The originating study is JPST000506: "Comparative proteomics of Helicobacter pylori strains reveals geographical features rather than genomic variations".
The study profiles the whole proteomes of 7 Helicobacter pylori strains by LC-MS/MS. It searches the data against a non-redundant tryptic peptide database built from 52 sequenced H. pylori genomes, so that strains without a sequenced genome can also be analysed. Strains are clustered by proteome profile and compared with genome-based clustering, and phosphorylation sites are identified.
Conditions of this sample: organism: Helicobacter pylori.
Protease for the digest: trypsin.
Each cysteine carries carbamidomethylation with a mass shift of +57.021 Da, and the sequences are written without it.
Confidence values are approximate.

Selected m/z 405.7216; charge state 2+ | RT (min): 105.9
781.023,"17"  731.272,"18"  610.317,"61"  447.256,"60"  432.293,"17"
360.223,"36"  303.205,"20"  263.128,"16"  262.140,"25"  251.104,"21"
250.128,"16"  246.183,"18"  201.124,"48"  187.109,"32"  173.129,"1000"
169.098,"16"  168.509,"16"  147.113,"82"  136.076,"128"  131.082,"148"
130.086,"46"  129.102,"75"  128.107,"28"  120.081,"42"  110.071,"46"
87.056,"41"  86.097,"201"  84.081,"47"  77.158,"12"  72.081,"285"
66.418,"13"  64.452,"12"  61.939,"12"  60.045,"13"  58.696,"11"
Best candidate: SIYSGGVK (confidence 99%)
Chemical formula: C36H59N9O12; Mass error: +0.4 ppm; Matched intensity: 80%; Backbone bonds with an ion: 6 of 7; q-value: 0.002; Stretches of unproven order: S1-I2
Interpreted peaks: y1 at 147.113, y2 at 246.183, y3 at 303.205, y4 at 360.223, y5 at 447.256, y6 at 610.317, b2 at 201.124, y1-H2O at 129.102, y1-NH3 at 130.086, a1 at 60.045, a2 at 173.129, internal YS at 251.104, imm V at 72.081, imm K-NH3 at 84.081, imm L/I at 86.097, imm Y at 136.076